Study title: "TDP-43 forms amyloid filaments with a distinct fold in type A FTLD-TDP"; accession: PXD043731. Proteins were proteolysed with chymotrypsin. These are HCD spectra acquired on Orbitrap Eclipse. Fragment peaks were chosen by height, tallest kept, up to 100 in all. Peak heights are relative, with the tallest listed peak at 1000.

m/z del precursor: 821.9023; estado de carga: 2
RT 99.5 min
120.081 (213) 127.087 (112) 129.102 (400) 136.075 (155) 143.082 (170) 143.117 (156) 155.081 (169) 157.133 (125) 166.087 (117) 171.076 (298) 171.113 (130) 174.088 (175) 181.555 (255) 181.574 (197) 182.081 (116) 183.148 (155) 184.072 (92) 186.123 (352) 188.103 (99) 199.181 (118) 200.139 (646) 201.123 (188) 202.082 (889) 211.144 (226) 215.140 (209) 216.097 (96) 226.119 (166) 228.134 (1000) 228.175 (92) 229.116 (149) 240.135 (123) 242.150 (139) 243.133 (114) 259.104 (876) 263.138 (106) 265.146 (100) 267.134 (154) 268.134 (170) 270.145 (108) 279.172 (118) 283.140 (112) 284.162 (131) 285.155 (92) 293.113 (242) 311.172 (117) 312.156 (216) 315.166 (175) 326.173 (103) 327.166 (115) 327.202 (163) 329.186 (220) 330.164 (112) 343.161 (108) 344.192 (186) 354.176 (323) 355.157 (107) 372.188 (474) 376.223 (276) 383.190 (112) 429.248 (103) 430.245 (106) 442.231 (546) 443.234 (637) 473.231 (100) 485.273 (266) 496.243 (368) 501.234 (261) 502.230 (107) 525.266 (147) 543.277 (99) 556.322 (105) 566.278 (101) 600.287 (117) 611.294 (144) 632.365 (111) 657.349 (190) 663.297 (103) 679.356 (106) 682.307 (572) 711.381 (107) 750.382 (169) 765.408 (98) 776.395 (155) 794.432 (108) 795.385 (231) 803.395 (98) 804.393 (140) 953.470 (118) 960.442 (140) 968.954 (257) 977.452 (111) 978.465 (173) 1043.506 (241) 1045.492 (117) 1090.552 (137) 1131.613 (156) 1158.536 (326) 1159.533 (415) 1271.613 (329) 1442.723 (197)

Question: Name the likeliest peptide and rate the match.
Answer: {"NSGLLDTFIGEGKEY": 0.99}

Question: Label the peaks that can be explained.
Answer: 120.08 immonium F | 136.08 immonium Y | 174.09 a2 | 182.08 y1 | 184.07 b2-H2O | 202.08 b2 | 259.10 b3 | 293.11 y2-H2O | 312.16 int LDT-H2O | 315.17 int EGK | 330.16 int LDT | 344.19 a4 | 354.18 b4-H2O | 355.16 b4-NH3 | 372.19 b4 | 485.27 b5 | 496.24 y4 | 682.31 y6 | 795.39 y7 | 1043.51 y9 | 1158.54 y10 | 1159.53 y10 M+1 | 1271.61 y11

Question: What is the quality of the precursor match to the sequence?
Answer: Against the calculated m/z of 821.9016, the error is +0.9 ppm.

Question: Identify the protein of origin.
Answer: UTP--glucose-1-phosphate uridylyltransferase (UGP2, Q16851), residues 232 to 246.

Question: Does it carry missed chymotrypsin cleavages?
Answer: n = 3; after L4, L5 and F8.

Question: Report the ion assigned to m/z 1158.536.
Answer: m/z 1158.536 is assigned as y10, that is, the last 10 residues (DTFIGEGKEY), charge 1+.